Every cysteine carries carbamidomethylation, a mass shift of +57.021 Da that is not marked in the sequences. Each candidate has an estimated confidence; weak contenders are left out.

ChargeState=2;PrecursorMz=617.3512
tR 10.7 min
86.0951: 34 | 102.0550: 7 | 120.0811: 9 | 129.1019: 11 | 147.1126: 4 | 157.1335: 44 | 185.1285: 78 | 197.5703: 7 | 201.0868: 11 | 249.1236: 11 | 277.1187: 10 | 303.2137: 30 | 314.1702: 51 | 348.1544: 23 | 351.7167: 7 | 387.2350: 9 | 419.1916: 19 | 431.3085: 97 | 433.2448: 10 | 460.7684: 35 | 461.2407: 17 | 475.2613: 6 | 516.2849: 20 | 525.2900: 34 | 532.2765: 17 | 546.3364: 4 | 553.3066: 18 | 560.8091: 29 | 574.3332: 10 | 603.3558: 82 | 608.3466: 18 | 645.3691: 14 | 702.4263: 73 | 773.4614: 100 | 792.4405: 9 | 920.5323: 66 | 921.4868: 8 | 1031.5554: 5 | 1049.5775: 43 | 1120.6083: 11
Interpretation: LLHVPAAAANEK
Confidence in the match: 80%
Could also be: anything else (20%)
Precursor neutral mass: 1232.688 Da
Annotated peaks: [(773.46, "b8"), (702.43, "b7"), (86.10, "imm. L/I"), (560.81, "y11++"), (608.35, "prec-H2O++"), (532.28, "y5"), (461.24, "y4"), (1120.61, "y11"), (129.10, "y1-H2O"), (387.24, "b8++"), (351.72, "b7++"), (102.06, "imm. E"), (147.11, "y1")]

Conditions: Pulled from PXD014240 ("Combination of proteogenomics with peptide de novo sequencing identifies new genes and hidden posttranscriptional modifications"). The sample comes from Sordaria macrospora. Sample conditions: strain: R19027 (wild type); genotype: wild type; genome: PRJNA391581; material: mycelium; time: 7 days; medium: BMM liquid medium; method: trypsin digestion, pH 8. Digest: trypsin.